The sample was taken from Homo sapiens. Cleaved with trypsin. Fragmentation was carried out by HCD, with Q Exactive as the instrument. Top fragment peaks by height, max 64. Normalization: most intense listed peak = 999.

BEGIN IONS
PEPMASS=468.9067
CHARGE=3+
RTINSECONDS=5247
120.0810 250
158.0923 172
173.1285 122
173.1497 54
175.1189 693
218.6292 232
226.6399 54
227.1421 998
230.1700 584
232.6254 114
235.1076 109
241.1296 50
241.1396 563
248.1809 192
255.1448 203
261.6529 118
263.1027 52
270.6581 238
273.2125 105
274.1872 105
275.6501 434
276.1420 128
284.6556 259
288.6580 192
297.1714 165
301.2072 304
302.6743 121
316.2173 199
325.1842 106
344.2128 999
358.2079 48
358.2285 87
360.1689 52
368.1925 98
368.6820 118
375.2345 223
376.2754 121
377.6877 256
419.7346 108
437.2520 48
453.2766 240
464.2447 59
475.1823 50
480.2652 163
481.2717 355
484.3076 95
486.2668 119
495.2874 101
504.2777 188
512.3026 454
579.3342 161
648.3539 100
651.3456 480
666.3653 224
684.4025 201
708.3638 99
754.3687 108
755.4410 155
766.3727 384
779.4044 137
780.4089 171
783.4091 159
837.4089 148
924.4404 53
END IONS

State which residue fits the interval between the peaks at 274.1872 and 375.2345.
gap=101.0473; residue=threonine (T); residue mass=101.0477

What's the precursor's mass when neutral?
From (m/z − 1.00728) × 3 we get 1403.698 Da.

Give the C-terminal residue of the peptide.
Arginine, written R.

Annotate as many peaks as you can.
immonium F = 120.0810, y1-NH3 = 158.0923, y1 = 175.1189, tag ion = 230.1700, b2-NH3++ = 232.6254, int DF-CO = 235.1076, b2++ = 241.1396, int DF = 263.1027, y2 = 274.1872, b3-H2O++ = 275.6501, b3-NH3++ = 276.1420, b3++ = 284.6556, a1 = 316.2173, b1 = 344.2128, y3-NH3 = 358.2079, b5-H2O++ = 368.6820, y3 = 375.2345, b5++ = 377.6877, a2 = 453.2766, b2-NH3 = 464.2447, b2 = 481.2717, y4-H2O = 486.2668, y4 = 504.2777, y5 = 651.3456, b5 = 754.3687, y6 = 766.3727, y7 = 837.4089, y8 = 924.4404

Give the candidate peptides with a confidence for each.
[TMT6plex]-NHSADFETVR (99%)

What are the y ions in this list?
y1, y2, y3, y4, y5, y6, y7 and y8.

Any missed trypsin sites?
No missed sites.